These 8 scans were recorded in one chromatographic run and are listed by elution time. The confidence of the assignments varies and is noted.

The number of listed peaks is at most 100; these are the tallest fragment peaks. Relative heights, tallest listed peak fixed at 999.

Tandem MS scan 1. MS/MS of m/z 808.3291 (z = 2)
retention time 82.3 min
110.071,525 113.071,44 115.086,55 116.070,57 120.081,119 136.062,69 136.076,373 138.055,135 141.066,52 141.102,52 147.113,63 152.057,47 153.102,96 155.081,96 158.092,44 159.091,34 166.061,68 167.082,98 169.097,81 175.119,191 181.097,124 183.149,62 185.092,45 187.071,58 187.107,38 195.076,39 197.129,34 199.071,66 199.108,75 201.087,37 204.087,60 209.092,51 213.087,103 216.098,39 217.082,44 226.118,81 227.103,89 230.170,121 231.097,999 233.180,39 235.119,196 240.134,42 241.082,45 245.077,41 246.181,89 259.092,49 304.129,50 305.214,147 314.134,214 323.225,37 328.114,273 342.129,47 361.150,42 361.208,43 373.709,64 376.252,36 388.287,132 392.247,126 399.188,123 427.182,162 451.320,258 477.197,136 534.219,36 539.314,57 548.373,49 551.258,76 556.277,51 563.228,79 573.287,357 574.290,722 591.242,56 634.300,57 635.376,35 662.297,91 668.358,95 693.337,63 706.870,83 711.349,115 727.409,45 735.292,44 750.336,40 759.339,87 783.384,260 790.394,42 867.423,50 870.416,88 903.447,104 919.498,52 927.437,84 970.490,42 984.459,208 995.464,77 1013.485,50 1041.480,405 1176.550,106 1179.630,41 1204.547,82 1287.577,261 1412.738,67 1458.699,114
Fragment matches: 120.081 -> immonium F, 136.076 -> immonium Y, 213.087 -> y(2)-H2O, 231.097 -> y(2), 305.214 -> intact tag, 314.134 -> y(3)-H3PO4, 392.247 -> b(1), 477.197 -> y(4)-H3PO4, 534.219 -> y(5)-H3PO4, 539.314 -> b(2), 591.242 -> y(6)-H3PO4, 668.358 -> b(3), 735.292 -> y(8)-H3PO4, 759.339 -> prec-H3PO4^2, 783.384 -> b(4), 870.416 -> b(5), 927.437 -> b(6), 984.459 -> b(7), 1013.485 -> a(8), 1041.480 -> b(8), 1176.550 -> a(9), 1204.547 -> b(9), 1287.577 -> b(10)-H3PO4
Shortlist:
- [TMTpro]-SFEDSGGGYT[Phospho]PD: confident
Molecular formula: C60[13C]7H96N13[15N]2O29P; Explained intensity: 37%; Backbone bonds with an ion: 10 of 11

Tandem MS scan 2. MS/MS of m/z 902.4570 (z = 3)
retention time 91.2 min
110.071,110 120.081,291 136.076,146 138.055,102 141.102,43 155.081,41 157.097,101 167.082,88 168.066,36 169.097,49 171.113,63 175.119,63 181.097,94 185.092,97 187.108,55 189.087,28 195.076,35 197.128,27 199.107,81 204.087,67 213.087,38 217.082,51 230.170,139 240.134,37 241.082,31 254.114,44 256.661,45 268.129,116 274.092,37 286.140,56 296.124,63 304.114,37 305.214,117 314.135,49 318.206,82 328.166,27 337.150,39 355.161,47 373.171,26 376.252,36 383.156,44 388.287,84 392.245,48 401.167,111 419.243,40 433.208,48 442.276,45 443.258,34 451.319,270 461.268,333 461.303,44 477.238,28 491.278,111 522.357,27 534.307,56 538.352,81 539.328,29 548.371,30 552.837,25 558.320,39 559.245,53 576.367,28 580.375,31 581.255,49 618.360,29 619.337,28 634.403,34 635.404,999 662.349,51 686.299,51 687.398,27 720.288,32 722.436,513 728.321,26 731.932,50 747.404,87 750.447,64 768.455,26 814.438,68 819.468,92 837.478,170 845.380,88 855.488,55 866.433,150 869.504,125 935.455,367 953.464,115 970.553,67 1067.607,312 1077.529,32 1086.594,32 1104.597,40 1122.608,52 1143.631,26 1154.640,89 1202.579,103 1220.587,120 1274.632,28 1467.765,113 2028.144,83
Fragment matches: 120.081 -> immonium F, 157.097 -> SP-CO internal, 167.082 -> SP-H2O internal, 171.113 -> TP-CO internal, 181.097 -> TP-H2O internal, 185.092 -> SP internal, 189.087 -> ST internal, 199.107 -> TP internal, 217.082 -> SE internal, 268.129 -> PST-H2O internal, 286.140 -> PST internal, 296.124 -> PSE-H2O internal, 304.114 -> SES internal, 305.214 -> intact tag, 314.135 -> PSE internal, 318.206 -> y(3)^2, 373.171 -> SPST internal, 392.245 -> b(1), 401.167 -> PSES internal, 433.208 -> SPTF internal, 451.319 -> y(1), 461.268 -> b(2)-H3PO4, 534.307 -> y(7)^2, 538.352 -> y(2), 558.320 -> b(3)-H3PO4, 559.245 -> b(2), 635.404 -> y(3), 722.436 -> y(4), 768.455 -> b(5)-H3PO4, 855.488 -> b(6)-H3PO4, 866.433 -> b(5), 869.504 -> y(5), 935.455 -> b(6)-H2O, 953.464 -> b(6), 970.553 -> y(6), 1067.607 -> y(7), 1154.640 -> y(8), 1220.587 -> b(9)-H2O, 1467.765 -> y(11)
Shortlist:
- [TMTpro]-SS[Phospho]PPLSPSTPSESPTFSPSK[TMTpro]: confident
Molecular formula: C104[13C]14H188N23[15N]4O42P; Explained intensity: 63%; Backbone bonds with an ion: 13 of 19

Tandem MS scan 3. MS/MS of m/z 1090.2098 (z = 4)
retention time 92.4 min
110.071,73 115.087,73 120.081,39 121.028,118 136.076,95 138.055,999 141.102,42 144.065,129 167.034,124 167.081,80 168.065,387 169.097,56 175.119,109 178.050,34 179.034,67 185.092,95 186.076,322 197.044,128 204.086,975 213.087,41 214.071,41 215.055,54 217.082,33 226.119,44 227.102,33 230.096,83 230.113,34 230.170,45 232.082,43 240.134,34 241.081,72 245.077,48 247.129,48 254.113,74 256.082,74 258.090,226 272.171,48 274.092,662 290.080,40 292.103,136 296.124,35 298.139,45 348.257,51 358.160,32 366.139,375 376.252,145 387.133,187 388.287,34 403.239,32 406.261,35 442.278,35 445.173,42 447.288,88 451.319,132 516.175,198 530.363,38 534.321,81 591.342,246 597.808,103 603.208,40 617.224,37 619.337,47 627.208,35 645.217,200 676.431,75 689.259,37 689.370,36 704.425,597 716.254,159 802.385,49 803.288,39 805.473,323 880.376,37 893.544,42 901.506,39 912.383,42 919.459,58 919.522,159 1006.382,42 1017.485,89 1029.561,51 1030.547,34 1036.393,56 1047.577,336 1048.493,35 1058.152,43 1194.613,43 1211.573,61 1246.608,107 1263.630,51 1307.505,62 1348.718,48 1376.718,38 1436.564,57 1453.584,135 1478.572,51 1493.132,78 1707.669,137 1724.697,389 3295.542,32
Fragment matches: 110.071 -> immonium H, 247.129 -> y(2), 298.139 -> EAP internal, 348.257 -> a(1), 358.160 -> IDE internal, 376.252 -> b(1), 387.133 -> PC[Carbamidomethyl]E internal, 447.288 -> b(2), 516.175 -> PC[Carbamidomethyl]EE internal, 534.321 -> b(3), 591.342 -> b(4), 645.217 -> PC[Carbamidomethyl]EEE internal, 676.431 -> a(5), 704.425 -> b(5), 716.254 -> PC[Carbamidomethyl]EEEA internal, 805.473 -> b(6), 901.506 -> b(7)-H2O, 912.383 -> y(8), 919.522 -> b(7), 1029.561 -> b(8)-H2O, 1030.547 -> b(8)-NH3, 1047.577 -> b(8), 1194.613 -> b(9), 1263.630 -> b(10)-H2O, 1376.718 -> b(11)-H2O, 1436.564 -> y(13)-NH3, 1453.584 -> y(13)
Shortlist:
- [TMTpro]-AASGITNQM[Oxidation]SIDELSPC[Carbamidomethyl]EEEAPS[Phospho]SPAEDEHNQN[Deamidated]GNLD: leaning
- [TMTpro]-AASGITNQM[Oxidation]SIDELSPC[Carbamidomethyl]EEEAPS[Phospho]SPAEDEHN[Deamidated]QNGNLD: doubtful
- [TMTpro]-AASGITNQM[Oxidation]SIDELSPC[Carbamidomethyl]EEEAPS[Phospho]SPAEDEHNQNGN[Deamidated]LD: doubtful

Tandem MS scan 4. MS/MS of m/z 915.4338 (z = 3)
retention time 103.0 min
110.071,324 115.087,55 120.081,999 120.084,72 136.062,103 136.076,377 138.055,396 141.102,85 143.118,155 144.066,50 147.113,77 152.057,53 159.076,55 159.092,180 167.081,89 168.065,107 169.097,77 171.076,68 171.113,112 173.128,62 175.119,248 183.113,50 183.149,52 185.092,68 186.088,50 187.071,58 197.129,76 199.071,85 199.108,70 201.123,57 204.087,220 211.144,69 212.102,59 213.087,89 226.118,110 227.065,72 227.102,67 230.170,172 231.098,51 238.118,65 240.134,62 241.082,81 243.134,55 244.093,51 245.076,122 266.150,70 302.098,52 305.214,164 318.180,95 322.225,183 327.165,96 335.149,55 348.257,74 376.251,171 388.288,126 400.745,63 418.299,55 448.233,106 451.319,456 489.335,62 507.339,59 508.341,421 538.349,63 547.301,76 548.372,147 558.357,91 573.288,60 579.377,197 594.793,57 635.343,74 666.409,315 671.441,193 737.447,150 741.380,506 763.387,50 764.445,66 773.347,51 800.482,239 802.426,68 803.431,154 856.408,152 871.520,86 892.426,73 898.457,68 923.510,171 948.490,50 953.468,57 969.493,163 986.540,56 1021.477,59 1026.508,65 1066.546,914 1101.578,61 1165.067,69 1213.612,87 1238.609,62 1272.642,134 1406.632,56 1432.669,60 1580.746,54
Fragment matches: 110.071 -> immonium H, 120.081 -> immonium F, 175.119 -> y(1), 302.098 -> ADD internal, 305.214 -> intact tag, 335.149 -> y(2), 348.257 -> a(1), 376.251 -> b(1), 448.233 -> y(3), 489.335 -> b(2), 547.301 -> y(4), 558.357 -> b(3)-H3PO4, 671.441 -> b(4)-H3PO4, 741.380 -> y(6), 800.482 -> b(5)-H3PO4, 856.408 -> y(7), 871.520 -> b(6)-H3PO4, 898.457 -> b(5), 969.493 -> b(6), 986.540 -> b(7)-H3PO4, 1066.546 -> y(9), 1101.578 -> b(8)-H3PO4, 1213.612 -> y(10), 1272.642 -> b(10)-H3PO4, 1432.669 -> b(11)-H3PO4
Shortlist:
- [TMTpro]-ALS[Phospho]IEADDNGC[Carbamidomethyl]FPLDGHVLC[Carbamidomethyl]R isolated at M+1: leaning
- [TMTpro]-ALS[Phospho]IEADDN[Deamidated]GC[Carbamidomethyl]FPLDGHVLC[Carbamidomethyl]R: doubtful

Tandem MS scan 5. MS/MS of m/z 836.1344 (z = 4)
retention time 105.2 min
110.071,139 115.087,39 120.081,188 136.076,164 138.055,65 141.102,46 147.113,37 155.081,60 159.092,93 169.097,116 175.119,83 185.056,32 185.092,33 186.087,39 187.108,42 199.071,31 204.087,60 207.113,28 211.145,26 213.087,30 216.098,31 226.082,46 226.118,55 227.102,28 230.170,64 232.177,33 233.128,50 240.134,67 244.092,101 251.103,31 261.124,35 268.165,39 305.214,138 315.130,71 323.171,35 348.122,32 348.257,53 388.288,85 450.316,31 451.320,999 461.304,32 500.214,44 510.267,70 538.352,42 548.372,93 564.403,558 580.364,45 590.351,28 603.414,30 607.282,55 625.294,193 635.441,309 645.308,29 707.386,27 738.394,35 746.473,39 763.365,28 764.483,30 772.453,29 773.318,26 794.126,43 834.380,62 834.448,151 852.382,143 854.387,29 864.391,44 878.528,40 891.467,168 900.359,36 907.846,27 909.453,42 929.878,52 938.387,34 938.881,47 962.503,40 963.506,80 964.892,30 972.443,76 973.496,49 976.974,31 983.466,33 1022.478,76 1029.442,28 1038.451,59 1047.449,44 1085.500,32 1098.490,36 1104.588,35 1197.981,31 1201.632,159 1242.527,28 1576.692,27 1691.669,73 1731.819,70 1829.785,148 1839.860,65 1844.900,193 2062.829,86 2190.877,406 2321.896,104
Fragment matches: 136.076 -> immonium Y, 175.119 -> y(1), 305.214 -> intact tag, 834.448 -> y(7), 891.467 -> y(8), 907.846 -> b(12)^2, 962.503 -> y(9), 963.506 -> y(9)+i, 1104.588 -> y(11), 1201.632 -> y(12), 1829.785 -> b(13)-H3PO4
Shortlist:
- [TMTpro]-YAAS[Phospho]DS[Phospho]EPERDELLVPAAAGPYATVQR isolated at M+1: doubtful
- [TMTpro]-Y[Phospho]AAS[Phospho]DSEPERDELLVPAAAGPYATVQR isolated at M+1: doubtful
- [TMTpro]-Y[Phospho]AASDS[Phospho]EPERDELLVPAAAGPYATVQR isolated at M+1: doubtful

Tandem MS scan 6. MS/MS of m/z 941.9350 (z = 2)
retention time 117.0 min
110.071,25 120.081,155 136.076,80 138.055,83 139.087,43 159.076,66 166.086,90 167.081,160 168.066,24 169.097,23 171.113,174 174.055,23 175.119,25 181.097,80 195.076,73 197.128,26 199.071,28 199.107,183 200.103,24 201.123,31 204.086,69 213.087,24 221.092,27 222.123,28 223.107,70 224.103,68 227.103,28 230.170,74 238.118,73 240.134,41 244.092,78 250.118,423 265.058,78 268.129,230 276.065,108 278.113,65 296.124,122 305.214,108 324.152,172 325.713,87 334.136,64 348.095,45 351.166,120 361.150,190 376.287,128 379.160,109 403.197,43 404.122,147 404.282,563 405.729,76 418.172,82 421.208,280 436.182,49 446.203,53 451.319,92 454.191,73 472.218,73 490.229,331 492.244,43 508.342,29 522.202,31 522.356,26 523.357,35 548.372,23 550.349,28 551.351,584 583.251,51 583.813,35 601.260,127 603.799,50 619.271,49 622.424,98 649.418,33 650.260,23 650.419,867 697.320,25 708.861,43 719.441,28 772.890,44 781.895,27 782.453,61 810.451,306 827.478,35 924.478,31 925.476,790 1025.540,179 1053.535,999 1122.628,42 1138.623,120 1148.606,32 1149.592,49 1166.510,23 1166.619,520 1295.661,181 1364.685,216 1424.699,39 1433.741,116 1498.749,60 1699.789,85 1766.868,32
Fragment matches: 120.081 -> immonium F, 159.076 -> TG internal, 166.086 -> y(1), 171.113 -> PT-CO internal, 181.097 -> PT-H2O internal, 199.107 -> PT internal, 223.107 -> y(2), 244.092 -> DQ internal, 265.058 -> S[Phospho]P internal, 276.065 -> C[Carbamidomethyl]D internal, 305.214 -> intact tag, 324.152 -> y(3), 376.287 -> a(1), 403.197 -> y(4)-H2O, 404.122 -> C[Carbamidomethyl]DQ internal, 404.282 -> b(1), 421.208 -> y(4), 490.229 -> y(5)-H3PO4, 522.202 -> FVC[Carbamidomethyl]D internal, 523.357 -> a(2), 551.351 -> b(2), 619.271 -> y(6)-H3PO4, 622.424 -> a(3), 650.419 -> b(3), 782.453 -> a(4), 810.451 -> b(4), 925.476 -> b(5), 1025.540 -> a(6), 1053.535 -> b(6), 1138.623 -> a(7), 1148.606 -> b(7)-H2O, 1149.592 -> b(7)-NH3, 1166.619 -> b(7), 1295.661 -> b(8), 1364.685 -> b(9)-H3PO4
Shortlist:
- [TMTpro]-VFVC[Carbamidomethyl]DQLES[Phospho]PTGF: confident
Molecular formula: C75[13C]7H125N16[15N]2O28PS; Explained intensity: 66%; Backbone bonds with an ion: 12 of 12

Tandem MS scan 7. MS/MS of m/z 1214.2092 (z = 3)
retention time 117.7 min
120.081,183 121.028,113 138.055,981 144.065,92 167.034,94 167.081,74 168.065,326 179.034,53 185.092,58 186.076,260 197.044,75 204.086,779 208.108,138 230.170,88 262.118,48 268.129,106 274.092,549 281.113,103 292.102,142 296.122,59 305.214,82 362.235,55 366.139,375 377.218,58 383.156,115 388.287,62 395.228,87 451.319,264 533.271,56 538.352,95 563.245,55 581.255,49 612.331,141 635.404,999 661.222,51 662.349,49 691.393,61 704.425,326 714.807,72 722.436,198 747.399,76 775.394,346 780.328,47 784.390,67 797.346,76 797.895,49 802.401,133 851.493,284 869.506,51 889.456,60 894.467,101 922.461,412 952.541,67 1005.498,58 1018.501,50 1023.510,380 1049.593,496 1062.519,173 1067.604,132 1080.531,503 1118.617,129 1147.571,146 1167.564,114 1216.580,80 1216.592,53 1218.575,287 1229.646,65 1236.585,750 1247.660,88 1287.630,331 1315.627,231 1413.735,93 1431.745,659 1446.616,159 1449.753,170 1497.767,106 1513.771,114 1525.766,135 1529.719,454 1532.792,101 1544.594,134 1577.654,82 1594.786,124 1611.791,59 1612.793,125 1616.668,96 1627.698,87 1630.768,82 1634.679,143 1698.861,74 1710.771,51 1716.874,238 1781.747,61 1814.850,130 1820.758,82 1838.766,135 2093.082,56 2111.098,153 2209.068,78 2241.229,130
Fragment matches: 120.081 -> immonium F, 305.214 -> intact tag, 362.235 -> b(1), 395.228 -> SPPL internal, 451.319 -> y(1), 538.352 -> y(2), 612.331 -> b(3), 635.404 -> y(3), 704.425 -> y(4)-H2O, 722.436 -> y(4), 747.399 -> a(4), 775.394 -> b(4), 851.493 -> y(5)-H2O, 869.506 -> y(5), 894.467 -> a(5), 922.461 -> b(5), 952.541 -> y(6)-H3PO4, 1005.498 -> b(6)-H2O, 1023.510 -> b(6), 1049.593 -> y(7)-H3PO4, 1062.519 -> b(7)-H2O, 1080.531 -> b(7), 1147.571 -> y(7), 1167.564 -> b(8), 1216.592 -> y(8)-H3PO4, 1236.585 -> b(9)-H2O, 1529.719 -> y(11)-H3PO4, 1627.698 -> y(11), 1630.768 -> y(12)-H3PO4, 1710.771 -> b(13)-H2O, 1814.850 -> y(14)-H3PO4
Shortlist:
- [TMTpro]-GYSYFTGSSPPLS[Phospho]PSTPSES[Phospho]PT[Phospho]FSPSK[TMTpro]: doubtful
- [TMTpro]-GYSYFTGSSPPLS[Phospho]PSTPS[Phospho]ESPTFS[Phospho]PSK[TMTpro]: doubtful
- [TMTpro]-GYSYFTGSS[Phospho]PPLSPSTPS[Phospho]ESPT[Phospho]FSPSK[TMTpro]: doubtful
- [TMTpro]-GYSYFTGSS[Phospho]PPLS[Phospho]PSTPSESPT[Phospho]FSPSK[TMTpro]: doubtful

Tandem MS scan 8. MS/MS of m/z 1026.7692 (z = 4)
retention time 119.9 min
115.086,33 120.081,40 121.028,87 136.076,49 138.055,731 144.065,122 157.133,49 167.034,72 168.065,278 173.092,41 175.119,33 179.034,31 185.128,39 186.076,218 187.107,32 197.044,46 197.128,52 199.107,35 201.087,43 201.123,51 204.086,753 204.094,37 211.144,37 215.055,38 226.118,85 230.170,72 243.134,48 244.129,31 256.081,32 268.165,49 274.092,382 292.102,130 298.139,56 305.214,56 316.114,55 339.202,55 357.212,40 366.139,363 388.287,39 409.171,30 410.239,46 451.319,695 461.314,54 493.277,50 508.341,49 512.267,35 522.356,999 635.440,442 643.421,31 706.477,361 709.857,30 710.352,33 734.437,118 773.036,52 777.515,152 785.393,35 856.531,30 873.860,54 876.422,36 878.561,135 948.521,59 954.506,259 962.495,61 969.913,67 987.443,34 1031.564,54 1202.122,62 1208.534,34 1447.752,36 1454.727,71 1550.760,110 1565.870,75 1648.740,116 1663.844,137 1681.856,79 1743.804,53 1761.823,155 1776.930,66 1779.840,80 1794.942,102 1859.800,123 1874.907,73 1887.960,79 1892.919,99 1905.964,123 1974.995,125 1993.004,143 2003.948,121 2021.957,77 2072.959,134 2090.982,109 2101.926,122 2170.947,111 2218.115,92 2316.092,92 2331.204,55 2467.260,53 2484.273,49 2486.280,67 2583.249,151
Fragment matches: 226.118 -> TAA-H2O internal, 244.129 -> TAA internal, 305.214 -> intact tag, 316.114 -> AED internal, 339.202 -> PQL internal, 357.212 -> ATLA internal, 410.239 -> PQLA internal, 451.319 -> y(1), 461.314 -> b(1), 512.267 -> b(6)-H3PO4^2, 522.356 -> y(2), 635.440 -> y(3), 643.421 -> b(3)-H3PO4, 706.477 -> y(4), 777.515 -> y(5), 856.531 -> b(5)-H3PO4, 878.561 -> y(6), 954.506 -> b(5), 962.495 -> b(15)-H3PO4^2, 1208.534 -> b(7), 1454.727 -> b(11)-H3PO4, 1648.740 -> b(12)-H2O, 1681.856 -> b(13)-H3PO4, 1761.823 -> b(13)-H2O, 1779.840 -> b(13), 1794.942 -> b(14)-H3PO4, 1874.907 -> b(14)-H2O, 1892.919 -> b(14), 2003.948 -> b(15)-H2O, 2021.957 -> b(15), 2090.982 -> b(16)-H3PO4, 2170.947 -> b(16)-H2O, 2316.092 -> b(18)-H3PO4
Shortlist:
- [TMTpro]-RLS[Phospho]NVS[Phospho]SSGSINLLES[Phospho]PQLATLAEDVTAALAK[TMTpro]: tentative
- [TMTpro]-RLS[Phospho]NVS[Phospho]SSGS[Phospho]INLLESPQLATLAEDVTAALAK[TMTpro]: doubtful
- [TMTpro]-RLS[Phospho]NVS[Phospho]SS[Phospho]GSINLLESPQLATLAEDVTAALAK[TMTpro]: doubtful
- [TMTpro]-RLS[Phospho]NVSS[Phospho]SGSINLLES[Phospho]PQLATLAEDVTAALAK[TMTpro]: doubtful

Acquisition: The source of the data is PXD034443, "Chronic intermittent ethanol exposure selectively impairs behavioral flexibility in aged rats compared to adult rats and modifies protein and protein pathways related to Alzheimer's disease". organism=Rattus norvegicus. Sample conditions: material: hippocampus; time: young adult (8 weeks old at start); extract: phosphopeptide enrichment; tmt mix: ethanol gavage and water gavage rats; fraction: 3. Enzymatic digestion was performed using trypsin. Which instrument? Q Exactive HF.